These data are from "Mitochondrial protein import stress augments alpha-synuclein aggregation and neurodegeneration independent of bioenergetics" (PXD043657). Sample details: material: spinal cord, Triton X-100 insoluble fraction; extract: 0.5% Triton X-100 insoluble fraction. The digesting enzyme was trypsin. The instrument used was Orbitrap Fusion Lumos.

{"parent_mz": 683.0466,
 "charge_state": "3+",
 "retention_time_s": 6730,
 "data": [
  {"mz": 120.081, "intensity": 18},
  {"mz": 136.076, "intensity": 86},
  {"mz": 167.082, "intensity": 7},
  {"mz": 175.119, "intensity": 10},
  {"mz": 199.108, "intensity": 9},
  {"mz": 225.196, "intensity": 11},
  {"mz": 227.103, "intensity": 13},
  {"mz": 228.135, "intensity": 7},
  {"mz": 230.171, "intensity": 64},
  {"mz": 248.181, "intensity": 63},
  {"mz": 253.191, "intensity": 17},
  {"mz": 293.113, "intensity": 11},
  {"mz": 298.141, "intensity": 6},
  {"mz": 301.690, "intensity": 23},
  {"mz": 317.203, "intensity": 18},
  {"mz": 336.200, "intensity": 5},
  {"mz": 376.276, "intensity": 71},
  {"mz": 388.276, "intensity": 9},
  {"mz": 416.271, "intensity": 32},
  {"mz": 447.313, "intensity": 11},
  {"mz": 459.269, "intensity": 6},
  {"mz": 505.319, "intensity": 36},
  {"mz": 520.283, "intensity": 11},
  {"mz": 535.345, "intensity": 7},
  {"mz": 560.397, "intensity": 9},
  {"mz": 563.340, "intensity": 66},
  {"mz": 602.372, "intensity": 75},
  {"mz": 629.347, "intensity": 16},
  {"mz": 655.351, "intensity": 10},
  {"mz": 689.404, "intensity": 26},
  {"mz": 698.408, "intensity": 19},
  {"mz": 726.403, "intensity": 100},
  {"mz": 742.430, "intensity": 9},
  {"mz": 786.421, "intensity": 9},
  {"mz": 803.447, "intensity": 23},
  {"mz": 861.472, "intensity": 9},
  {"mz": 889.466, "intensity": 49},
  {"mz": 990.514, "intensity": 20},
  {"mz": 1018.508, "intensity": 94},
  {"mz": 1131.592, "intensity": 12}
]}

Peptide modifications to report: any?
Yes, the following: a TMT 6/10/11-plex tag on the N-terminus and a TMT 6/10/11-plex tag on K13.

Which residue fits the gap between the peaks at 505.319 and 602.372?
gap=97.053; residue=proline (P); residue mass=97.053

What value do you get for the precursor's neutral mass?
2046.118 Da, found by subtracting 1.00728 from the m/z and multiplying the difference by 3.

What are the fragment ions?
376.28 = y1 +K[TMT6plex], 505.32 = y2 +E, 602.37 = y3 +P, 301.69 = y3++, 689.40 = y4 +S, 803.45 = y5 +N, 317.20 = b1 +[TMT6plex]-S, 416.27 = b2 +V, 563.34 = b3 +F, 726.40 = b4 +Y, 889.47 = b5 +Y, 1018.51 = b6 +E, 1131.59 = b7 +I, 336.20 = y4-H2O++, 786.42 = y5-NH3, 388.28 = a2, 535.35 = a3, 698.41 = a4, 861.47 = a5, 990.51 = a6, 199.11 = internal PE-CO, 227.10 = internal PE, 228.14 = internal LN, 293.11 = internal YE, 120.08 = imm. F, 136.08 = imm. Y, 230.17 = tag ion

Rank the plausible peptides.
[TMT6plex]-SVFYYEILNSPEK[TMT6plex]
Confidence: near certain

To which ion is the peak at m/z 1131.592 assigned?
Identity of m/z 1131.592: b7 - the first 7 residues (SVFYYEI), charge 1+.

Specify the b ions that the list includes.
b1, b2, b3, b4, b5, b6 and b7.

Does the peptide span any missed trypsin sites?
No missed cleavages.